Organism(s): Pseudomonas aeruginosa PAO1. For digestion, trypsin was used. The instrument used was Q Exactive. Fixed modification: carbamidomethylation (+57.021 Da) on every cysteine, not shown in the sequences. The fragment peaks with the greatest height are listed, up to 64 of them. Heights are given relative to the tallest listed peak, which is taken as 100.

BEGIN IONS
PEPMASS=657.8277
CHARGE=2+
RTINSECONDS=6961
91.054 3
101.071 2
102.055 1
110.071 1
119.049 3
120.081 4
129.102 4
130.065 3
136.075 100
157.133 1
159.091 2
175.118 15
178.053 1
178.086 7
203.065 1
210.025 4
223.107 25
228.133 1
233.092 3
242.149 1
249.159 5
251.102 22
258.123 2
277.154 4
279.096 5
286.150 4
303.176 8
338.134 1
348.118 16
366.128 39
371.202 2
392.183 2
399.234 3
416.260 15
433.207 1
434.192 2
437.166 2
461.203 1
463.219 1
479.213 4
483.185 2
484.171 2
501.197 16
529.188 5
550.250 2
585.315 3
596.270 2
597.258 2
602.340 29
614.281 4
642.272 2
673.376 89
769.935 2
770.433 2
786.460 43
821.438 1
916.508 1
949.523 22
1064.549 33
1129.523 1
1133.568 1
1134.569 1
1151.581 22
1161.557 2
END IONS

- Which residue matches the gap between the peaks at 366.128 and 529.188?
  Peak-to-peak difference 163.060; matches tyrosine (Y), residue mass 163.063.

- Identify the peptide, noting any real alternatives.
  * YSDYIAWLQR (confidence 99%)

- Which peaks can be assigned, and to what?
  101.071 [imm. Q], 136.075 [imm. Y], 159.091 [imm. W], 175.118 [y1+], 203.065 [int SD], 223.107 [a2+], 233.092 [b2-H2O+], 242.149 [int LQ], 249.159 [int YI-CO], 251.102 [b2+], 258.123 [int AW], 277.154 [int YI], 279.096 [int DY], 286.150 [y2-NH3+], 303.176 [y2+], 338.134 [a3+], 348.118 [b3-H2O+], 366.128 [b3+], 392.183 [int DYI], 399.234 [y3-NH3+], 416.260 [y3+], 463.219 [int DYIA], 479.213 [int SDYI], 501.197 [a4+], 529.188 [b4+], 585.315 [y4-NH3+], 602.340 [y4+], 614.281 [a5+], 642.272 [b5+], 673.376 [y5+], 786.460 [y6+], 949.523 [y7+], 1064.549 [y8+], 1133.568 [y9-H2O+], 1134.569 [y9-H2O+ isotope], 1151.581 [y9+]

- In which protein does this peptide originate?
  Probable non-ribosomal peptide synthetase (PA2402, Q9I179), residues 4252 to 4261.

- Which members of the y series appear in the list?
  y1, y2, y3, y4, y5, y6, y7, y8 and y9.

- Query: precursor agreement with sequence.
  The error is +0.3 ppm, given a calculated m/z of 657.8275.